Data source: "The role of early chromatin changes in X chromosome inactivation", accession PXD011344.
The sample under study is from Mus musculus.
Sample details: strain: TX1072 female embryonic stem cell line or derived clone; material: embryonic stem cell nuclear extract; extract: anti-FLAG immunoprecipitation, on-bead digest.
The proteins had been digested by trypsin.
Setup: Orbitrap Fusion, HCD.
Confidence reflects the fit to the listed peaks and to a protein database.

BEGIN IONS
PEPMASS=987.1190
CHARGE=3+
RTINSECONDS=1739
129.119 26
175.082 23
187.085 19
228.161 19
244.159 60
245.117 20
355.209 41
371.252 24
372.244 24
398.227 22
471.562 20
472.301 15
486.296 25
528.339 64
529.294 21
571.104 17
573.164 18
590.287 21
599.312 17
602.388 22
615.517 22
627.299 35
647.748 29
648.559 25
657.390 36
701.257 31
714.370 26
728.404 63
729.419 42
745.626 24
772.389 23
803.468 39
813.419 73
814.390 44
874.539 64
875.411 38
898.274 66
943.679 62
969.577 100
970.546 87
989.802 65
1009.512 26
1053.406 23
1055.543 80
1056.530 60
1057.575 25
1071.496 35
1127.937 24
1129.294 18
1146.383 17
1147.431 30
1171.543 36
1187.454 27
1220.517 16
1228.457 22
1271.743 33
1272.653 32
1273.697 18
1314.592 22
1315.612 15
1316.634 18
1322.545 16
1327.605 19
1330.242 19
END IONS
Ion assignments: 244.159 is y2, 657.390 is y6, 728.404 is y7, 1055.543 is y10, 627.299 is b5, 714.370 is b6, 813.419 is b7, 1071.496 is b9, 1314.592 is b11, 355.209 is y3-NH3, 814.390 is y16-H2O²⁺, 729.419 is y7 M+1, 1056.530 is y10 M+1, 1315.612 is b11 M+1, 1316.634 is b11 M+2
Sequences that fit:
1. RVDQQSVEEDQSTGETDPDDASVVQPK	very likely, 90%
PTMs: none
Molecular formula: C119H191N35O53
Precursor mass error: +0.9 ppm
Bond coverage: 9 of 26
Protein match: Zinc finger protein 654 (Znf654, Q9DAU9)
Position in protein: 489-515
Species: Mus musculus
Neutral mass: 2958.335 Da
Residues the ladder does not order: R1-Q5, D10-Q11, S12-D17, P18-D20, S22-Q25, P26-K27